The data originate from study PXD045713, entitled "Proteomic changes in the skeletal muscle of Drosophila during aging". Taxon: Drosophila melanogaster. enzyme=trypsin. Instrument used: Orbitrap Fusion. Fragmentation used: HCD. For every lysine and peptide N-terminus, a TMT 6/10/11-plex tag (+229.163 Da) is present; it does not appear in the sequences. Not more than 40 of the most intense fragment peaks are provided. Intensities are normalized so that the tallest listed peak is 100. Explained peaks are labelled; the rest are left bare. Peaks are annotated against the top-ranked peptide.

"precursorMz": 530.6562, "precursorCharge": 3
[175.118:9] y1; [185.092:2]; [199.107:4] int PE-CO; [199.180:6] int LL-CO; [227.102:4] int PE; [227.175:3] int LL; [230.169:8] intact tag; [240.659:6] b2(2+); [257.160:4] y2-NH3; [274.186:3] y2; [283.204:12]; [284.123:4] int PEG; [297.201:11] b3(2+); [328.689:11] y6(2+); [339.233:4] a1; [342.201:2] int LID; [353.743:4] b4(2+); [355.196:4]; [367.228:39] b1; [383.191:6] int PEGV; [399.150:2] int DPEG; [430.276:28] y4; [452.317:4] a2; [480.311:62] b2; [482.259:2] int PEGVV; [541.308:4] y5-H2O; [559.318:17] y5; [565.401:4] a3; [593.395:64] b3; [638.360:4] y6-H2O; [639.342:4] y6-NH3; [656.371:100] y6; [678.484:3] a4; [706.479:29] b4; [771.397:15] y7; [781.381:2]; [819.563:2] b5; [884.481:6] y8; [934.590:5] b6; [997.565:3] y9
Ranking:
#1 HLLLIDPEGVVR	99%
Molecular formula: C70[13C]4H125N18[15N]O19 | Calculated mass: 1588.9504 Da | Precursor error: -2.3 ppm | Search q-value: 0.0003 | Source protein: RH57813p (Shc, Q6NPB1) | Observed mass: 1588.947 Da | Order not shown by the fragments: G9-V10